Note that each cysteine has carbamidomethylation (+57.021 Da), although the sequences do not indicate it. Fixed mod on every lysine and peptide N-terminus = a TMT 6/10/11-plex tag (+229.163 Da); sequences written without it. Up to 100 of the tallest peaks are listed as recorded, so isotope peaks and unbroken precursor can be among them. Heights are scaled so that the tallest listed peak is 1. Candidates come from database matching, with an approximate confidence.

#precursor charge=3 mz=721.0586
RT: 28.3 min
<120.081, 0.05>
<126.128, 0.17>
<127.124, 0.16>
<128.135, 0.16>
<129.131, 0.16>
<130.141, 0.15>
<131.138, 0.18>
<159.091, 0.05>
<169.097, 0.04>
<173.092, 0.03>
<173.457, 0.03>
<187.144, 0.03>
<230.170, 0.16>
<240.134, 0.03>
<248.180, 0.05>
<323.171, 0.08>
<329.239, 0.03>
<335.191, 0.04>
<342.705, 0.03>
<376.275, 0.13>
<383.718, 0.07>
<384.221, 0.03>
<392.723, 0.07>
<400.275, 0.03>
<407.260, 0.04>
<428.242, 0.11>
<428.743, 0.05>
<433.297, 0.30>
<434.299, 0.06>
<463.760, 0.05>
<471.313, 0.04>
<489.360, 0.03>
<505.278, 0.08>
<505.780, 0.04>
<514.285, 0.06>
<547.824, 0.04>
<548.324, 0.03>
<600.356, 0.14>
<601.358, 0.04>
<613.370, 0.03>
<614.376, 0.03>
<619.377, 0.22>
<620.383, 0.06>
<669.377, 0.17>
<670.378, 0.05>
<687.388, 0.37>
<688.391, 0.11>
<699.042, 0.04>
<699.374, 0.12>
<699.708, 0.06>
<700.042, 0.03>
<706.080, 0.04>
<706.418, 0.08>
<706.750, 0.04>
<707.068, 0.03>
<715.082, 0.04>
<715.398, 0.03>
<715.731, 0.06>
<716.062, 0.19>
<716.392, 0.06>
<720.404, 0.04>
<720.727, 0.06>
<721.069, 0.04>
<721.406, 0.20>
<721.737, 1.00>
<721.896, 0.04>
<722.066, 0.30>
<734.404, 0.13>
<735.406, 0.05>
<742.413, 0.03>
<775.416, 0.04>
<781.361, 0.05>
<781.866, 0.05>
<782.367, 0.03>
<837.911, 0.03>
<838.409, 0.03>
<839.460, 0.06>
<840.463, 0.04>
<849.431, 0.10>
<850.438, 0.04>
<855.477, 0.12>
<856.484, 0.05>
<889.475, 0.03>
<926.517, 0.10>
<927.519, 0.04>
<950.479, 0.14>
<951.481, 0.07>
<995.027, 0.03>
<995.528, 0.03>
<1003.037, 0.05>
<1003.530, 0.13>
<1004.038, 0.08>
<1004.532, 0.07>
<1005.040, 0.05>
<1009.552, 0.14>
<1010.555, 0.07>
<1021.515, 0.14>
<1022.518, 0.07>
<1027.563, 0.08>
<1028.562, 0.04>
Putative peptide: VAAESPAATIATDDWGK [99%]
Elemental formula: C90[13C]8H155N21[15N]2O31
Calculated mass: 2160.1468 Da
Intensity explained: 51%
Cleavages seen: 15 of 16
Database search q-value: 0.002
Measured neutral mass: 2160.154 Da
Peptide ends: one end was not made by the enzyme
Annotated peaks: y1 = 376.275; y2 = 433.297; y3 = 619.377; y4 = 734.404; y5 = 849.431; y6 = 950.479; y7 = 1021.515; b1 = 329.239; b2 = 400.275; b3 = 471.313; b4 = 600.356; b5 = 687.388; b7 = 855.477; b8 = 926.517; b9 = 1027.563; y4-H2O = 716.392; b5-H2O = 669.377; b9-H2O = 1009.552; int. PA = 169.097; int. AT = 173.092; int. PAA = 240.134; imm(W) = 159.091; cleaved tag = 230.170; reporter = 126.128; reporter = 127.124; reporter = 128.135; reporter = 129.131; reporter = 130.141; reporter = 131.138; y2 13C = 434.299; b4 13C = 601.358; y3 13C = 620.383; b5-H2O 13C = 670.378; b5 13C = 688.391; y4 13C = 735.406; y5 13C = 850.438; b7 13C = 856.484; b8 13C = 927.519; y6 13C = 951.481; b9-H2O 13C = 1010.555; y7 13C = 1022.518; b9 13C = 1028.562

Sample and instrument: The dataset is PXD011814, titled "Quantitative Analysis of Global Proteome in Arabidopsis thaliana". This one is from Arabidopsis thaliana. Recorded for this sample: material: seedling. The enzyme used for digestion was trypsin. Fragmentation was carried out by HCD, with Q Exactive as the instrument.